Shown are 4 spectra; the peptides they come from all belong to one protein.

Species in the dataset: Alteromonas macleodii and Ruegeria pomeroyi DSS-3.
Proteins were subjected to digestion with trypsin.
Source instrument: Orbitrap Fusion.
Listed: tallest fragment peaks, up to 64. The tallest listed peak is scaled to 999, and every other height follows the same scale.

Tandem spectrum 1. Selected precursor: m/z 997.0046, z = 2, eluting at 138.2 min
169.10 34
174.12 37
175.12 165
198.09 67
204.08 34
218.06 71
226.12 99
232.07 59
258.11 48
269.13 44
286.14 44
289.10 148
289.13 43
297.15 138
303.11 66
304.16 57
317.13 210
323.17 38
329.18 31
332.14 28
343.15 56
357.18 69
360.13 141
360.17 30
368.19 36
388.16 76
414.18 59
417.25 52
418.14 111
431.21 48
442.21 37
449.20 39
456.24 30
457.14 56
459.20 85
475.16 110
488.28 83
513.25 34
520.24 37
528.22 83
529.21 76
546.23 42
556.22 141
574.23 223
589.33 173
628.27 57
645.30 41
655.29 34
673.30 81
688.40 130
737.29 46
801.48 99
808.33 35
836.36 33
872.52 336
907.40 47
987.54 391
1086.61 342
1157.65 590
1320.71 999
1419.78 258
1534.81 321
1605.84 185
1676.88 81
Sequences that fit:
  VGC(cam)AADVYAVDALVTAIER | high
Peak labels: [(175.12, "y1"), (204.08, "internal C(cam)A-CO"), (218.06, "internal GC(cam)"), (232.07, "internal C(cam)A"), (258.11, "internal AAD"), (286.14, "internal ADV"), (289.10, "internal GC(cam)A"), (289.13, "a3"), (303.11, "internal C(cam)AA"), (304.16, "y2"), (317.13, "b3"), (357.18, "internal AADV"), (360.13, "internal GC(cam)AA"), (360.17, "a4"), (388.16, "b4"), (417.25, "y3"), (418.14, "internal C(cam)AAD"), (431.21, "a5"), (449.20, "internal ADVY"), (459.20, "b5"), (488.28, "y4"), (546.23, "a6"), (556.22, "b6-H2O"), (574.23, "b6"), (589.33, "y5"), (645.30, "a7"), (655.29, "b7-H2O"), (673.30, "b7"), (688.40, "y6"), (801.48, "y7"), (836.36, "b8"), (872.52, "y8"), (907.40, "b9"), (987.54, "y9"), (1086.61, "y10"), (1157.65, "y11"), (1320.71, "y12"), (1419.78, "y13"), (1534.81, "y14"), (1605.84, "y15"), (1676.88, "y16")]

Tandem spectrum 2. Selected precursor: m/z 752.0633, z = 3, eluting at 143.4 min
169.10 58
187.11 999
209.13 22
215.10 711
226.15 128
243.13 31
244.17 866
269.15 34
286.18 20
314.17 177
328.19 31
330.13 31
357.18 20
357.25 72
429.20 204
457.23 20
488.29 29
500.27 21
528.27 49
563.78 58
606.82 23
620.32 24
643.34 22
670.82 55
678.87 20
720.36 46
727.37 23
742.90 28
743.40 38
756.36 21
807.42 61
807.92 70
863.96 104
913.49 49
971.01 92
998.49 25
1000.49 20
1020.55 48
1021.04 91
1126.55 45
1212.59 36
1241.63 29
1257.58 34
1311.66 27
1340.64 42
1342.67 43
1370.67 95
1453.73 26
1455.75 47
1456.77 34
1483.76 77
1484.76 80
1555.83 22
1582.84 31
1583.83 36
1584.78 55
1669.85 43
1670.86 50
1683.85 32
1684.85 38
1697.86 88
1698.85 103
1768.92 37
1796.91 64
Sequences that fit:
  DVVDVLEQAGDRLDQIMIPK | high
Peak labels: [(187.11, "a2"), (215.10, "b2"), (226.15, "y2-H2O"), (243.13, "internal LE"), (244.17, "y2"), (286.18, "a3"), (314.17, "b3"), (328.19, "internal DVL"), (357.25, "y3"), (429.20, "b4"), (457.23, "internal DVLE"), (488.29, "y4"), (500.27, "a5"), (528.27, "b5"), (643.34, "y11²⁺"), (678.87, "y12²⁺"), (742.90, "y13²⁺"), (743.40, "y13²⁺ isotope"), (807.42, "y14²⁺"), (807.92, "y14²⁺ isotope"), (863.96, "y15²⁺"), (913.49, "y16²⁺"), (971.01, "y17²⁺"), (1020.55, "y18²⁺")]

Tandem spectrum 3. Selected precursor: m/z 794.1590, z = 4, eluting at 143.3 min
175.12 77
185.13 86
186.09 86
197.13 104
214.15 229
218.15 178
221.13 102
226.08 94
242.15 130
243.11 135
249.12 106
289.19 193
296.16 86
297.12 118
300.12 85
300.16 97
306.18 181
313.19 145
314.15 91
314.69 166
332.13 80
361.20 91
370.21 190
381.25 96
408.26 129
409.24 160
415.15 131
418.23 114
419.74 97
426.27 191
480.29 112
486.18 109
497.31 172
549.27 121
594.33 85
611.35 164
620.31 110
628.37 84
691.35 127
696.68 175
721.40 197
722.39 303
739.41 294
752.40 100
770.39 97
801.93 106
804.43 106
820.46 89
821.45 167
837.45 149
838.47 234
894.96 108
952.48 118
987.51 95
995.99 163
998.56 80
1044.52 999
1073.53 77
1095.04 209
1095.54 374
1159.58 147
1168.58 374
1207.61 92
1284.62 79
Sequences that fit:
  QIALANQVFTPSDDAVTEAREILAAMEAAK | high
Peak labels: [(185.13, "internal IA"), (186.09, "internal AN"), (214.15, "a2"), (218.15, "y2"), (221.13, "internal FT-CO"), (242.15, "b2"), (243.11, "internal NQ"), (249.12, "internal FT"), (289.19, "y3"), (296.16, "b3-NH3"), (300.12, "internal PSD"), (313.19, "b3"), (314.15, "internal ANQ"), (332.13, "internal AME"), (370.21, "internal ALAN"), (408.26, "b4-H2O"), (409.24, "b4-NH3"), (415.15, "internal PSDD"), (418.23, "y4"), (426.27, "b4"), (480.29, "b5-NH3"), (486.18, "internal PSDDA"), (497.31, "b5"), (549.27, "y5"), (594.33, "b6-NH3"), (611.35, "b6"), (620.31, "y6"), (691.35, "y7"), (696.68, "y20³⁺"), (721.40, "b7-H2O"), (722.39, "b7-NH3"), (739.41, "b7"), (752.40, "y14²⁺"), (801.93, "y15²⁺"), (804.43, "y8"), (820.46, "b8-H2O"), (821.45, "b8-NH3"), (837.45, "y16²⁺"), (838.47, "b8"), (894.96, "y17²⁺"), (952.48, "y18²⁺"), (995.99, "y19²⁺"), (1044.52, "y20²⁺"), (1095.04, "y21²⁺"), (1095.54, "y21²⁺ isotope"), (1159.58, "y22-H2O²⁺"), (1168.58, "y22²⁺")]

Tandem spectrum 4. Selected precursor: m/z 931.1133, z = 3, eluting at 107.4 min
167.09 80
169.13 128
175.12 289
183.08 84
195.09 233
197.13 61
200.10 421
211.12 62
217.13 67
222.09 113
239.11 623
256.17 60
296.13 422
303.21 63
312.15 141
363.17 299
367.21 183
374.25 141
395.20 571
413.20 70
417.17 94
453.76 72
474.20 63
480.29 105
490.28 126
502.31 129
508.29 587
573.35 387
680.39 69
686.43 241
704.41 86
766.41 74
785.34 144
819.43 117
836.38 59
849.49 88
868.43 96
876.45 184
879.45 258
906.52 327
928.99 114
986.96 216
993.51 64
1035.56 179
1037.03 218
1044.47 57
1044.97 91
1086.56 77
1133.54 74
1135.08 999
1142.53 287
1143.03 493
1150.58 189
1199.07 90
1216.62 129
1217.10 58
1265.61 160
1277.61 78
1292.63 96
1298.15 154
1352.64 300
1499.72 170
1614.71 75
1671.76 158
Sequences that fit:
  THGVLPVDGPFGDFSDDEGYIAQAKR | high
Peak labels: [(167.09, "internal HG-CO"), (169.13, "internal PV-CO"), (175.12, "y1"), (195.09, "internal HG"), (197.13, "internal PV"), (200.10, "internal AQ"), (211.12, "a2"), (239.11, "b2"), (296.13, "b3"), (303.21, "y2"), (312.15, "internal PVD"), (367.21, "a4"), (374.25, "y3"), (395.20, "b4"), (417.17, "internal DGPF"), (453.76, "y8²⁺"), (480.29, "a5"), (490.28, "b5-H2O"), (502.31, "y4"), (508.29, "b5"), (573.35, "y5"), (686.43, "y6"), (704.41, "b7"), (819.43, "b8"), (836.38, "y15²⁺"), (849.49, "y7"), (876.45, "b9"), (906.52, "y8"), (986.96, "y18²⁺"), (1035.56, "y9"), (1044.47, "y19²⁺"), (1044.97, "y19²⁺ isotope"), (1142.53, "y21²⁺"), (1143.03, "y21²⁺ isotope"), (1150.58, "y10"), (1199.07, "y22²⁺"), (1265.61, "y11"), (1292.63, "b13"), (1352.64, "y12"), (1499.72, "y13"), (1671.76, "y15")]

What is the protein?
L-malyl-CoA/beta-methylmalyl-CoA lyase (mclA, Q5LMF5, Ruegeria pomeroyi).

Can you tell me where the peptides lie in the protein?
DVVDVLEQAGDRLDQIMIPK (88-107), VGCAADVYAVDALVTAIER (108-126), THGVLPVDGPFGDFSDDEGYIAQAKR (214-239), QIALANQVFTPSDDAVTEAREILAAMEAAK (255-284).

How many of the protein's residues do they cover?
They cover 95 of 320 residues (30%).